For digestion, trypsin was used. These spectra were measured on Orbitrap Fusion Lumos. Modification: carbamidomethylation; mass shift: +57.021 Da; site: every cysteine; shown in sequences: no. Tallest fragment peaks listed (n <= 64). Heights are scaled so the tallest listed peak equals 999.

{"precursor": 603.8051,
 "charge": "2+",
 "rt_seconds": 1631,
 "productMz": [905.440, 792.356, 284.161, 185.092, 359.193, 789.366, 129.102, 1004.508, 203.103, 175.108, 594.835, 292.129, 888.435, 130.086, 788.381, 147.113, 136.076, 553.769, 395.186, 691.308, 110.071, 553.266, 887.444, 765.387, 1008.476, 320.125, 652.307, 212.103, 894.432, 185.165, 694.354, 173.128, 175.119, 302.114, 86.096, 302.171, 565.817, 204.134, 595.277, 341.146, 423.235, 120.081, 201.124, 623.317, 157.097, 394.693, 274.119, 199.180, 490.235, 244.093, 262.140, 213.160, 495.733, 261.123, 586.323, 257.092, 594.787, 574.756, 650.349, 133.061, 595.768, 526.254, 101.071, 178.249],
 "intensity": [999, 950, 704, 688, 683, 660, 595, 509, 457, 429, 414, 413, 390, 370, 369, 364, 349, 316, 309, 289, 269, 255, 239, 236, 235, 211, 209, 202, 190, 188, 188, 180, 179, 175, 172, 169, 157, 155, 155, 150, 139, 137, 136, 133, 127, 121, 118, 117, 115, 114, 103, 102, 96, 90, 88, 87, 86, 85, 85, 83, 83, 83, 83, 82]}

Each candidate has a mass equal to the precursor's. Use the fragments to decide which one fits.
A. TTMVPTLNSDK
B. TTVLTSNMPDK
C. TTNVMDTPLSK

The answer is B. Matches (b and y ions) = 4 for A, 10 for B and 3 for C.

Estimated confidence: near certain
Ion assignments:
mz,ion
86.096,L/I immonium
129.102,y_1-H2O
130.086,y_1-NH3
147.113,y_1
173.128,TV-CO internal
175.108,a_2
185.092,b_2-H2O
185.165,VL-CO internal
201.124,TV internal
203.103,b_2
213.160,VL internal
262.140,y_2
284.161,b_3-H2O
302.171,b_3
359.193,y_3
490.235,y_4
691.308,y_6
792.356,y_7
905.440,y_8
1004.508,y_9